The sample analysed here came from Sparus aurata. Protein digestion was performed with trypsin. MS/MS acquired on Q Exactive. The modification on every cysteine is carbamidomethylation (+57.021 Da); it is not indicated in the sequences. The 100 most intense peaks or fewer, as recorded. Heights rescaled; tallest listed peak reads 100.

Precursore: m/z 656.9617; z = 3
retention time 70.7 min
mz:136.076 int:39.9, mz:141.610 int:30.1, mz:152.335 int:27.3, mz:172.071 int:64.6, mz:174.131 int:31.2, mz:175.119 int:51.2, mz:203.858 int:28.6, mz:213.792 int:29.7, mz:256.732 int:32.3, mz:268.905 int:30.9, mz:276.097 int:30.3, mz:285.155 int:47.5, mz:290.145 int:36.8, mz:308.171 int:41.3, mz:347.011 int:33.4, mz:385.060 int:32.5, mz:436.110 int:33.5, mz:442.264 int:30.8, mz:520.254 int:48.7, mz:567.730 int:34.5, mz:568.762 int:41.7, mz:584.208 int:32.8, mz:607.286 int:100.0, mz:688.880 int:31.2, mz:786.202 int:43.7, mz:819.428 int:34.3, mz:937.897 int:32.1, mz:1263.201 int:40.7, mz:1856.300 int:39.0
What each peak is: [(175.119, "y1 +R"), (290.145, "y2 +D"), (520.254, "y4 +MV"), (607.286, "y5 +S"), (172.071, "b2 +NG"), (285.155, "b3 +I"), (308.171, "int. GIH"), (136.076, "immonium Y")]
Top hit: NGIGIHMYTCNTSMVDR (high)
Calculated monoisotopic mass: 1967.8652 Da
Precursor mass error: -1.0 ppm
Cleavages seen: 6 of 16
From protein: Homogentisate 1,2-dioxygenase (HGD, A0A671WHY1)
Residues: 124-140
Taxon: Sparus aurata
Measured neutral mass: 1967.863 Da
Residues the ladder does not order: N1-G2, G4-T12, M14-V15